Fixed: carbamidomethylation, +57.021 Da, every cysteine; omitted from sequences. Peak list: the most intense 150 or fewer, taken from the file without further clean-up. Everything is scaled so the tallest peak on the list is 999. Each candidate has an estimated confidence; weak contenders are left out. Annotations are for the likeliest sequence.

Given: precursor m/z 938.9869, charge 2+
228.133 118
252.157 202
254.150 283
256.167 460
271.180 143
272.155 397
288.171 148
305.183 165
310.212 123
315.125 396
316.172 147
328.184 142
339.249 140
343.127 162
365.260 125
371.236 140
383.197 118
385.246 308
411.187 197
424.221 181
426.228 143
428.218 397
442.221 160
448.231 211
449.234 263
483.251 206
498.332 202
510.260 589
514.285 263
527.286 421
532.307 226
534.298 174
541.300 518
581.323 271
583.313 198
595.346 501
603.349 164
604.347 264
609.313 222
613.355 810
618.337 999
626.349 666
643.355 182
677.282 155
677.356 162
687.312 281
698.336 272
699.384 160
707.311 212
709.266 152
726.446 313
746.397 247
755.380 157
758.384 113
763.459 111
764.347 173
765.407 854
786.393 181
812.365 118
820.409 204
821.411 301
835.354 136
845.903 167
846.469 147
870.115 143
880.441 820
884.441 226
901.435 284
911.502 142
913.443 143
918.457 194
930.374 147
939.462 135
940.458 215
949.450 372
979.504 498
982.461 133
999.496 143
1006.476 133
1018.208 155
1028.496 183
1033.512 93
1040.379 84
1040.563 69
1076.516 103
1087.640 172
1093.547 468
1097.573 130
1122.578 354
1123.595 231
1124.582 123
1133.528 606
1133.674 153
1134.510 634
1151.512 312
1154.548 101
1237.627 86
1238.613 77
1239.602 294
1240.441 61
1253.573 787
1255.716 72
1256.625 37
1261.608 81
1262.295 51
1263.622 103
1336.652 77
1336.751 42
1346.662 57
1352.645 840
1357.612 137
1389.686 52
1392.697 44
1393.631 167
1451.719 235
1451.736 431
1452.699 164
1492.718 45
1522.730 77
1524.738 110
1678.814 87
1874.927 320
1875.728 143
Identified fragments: 820.409 -> y8; 949.450 -> y9 +E; 1151.512 -> y10 +W[Oxidation]; 1393.631 -> y12 +EL; 1492.718 -> y13 +V; 385.246 -> b4; 613.355 -> b6 +VE; 726.446 -> b7 +L; 1133.528 -> y10-H2O; 1134.510 -> y10-NH3; 254.150 -> b3-H2O; 595.346 -> b6-H2O
Suggested sequence: GLTLVELW[Oxidation]EGSSVDDIK (0.40)
Neutral mass: 1875.959 Da

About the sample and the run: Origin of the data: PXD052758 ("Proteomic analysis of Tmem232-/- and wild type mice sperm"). Derived from Mus musculus. The sample: material: sperm from caudal epididymis; time: 8 weeks old; multiplexed genotypes: Tmem232 knockout and wild type. The digesting enzyme was trypsin. MS/MS acquired on timsTOF Pro. Fragment peaks have been charge-reduced to 1+ wherever their charge could be determined.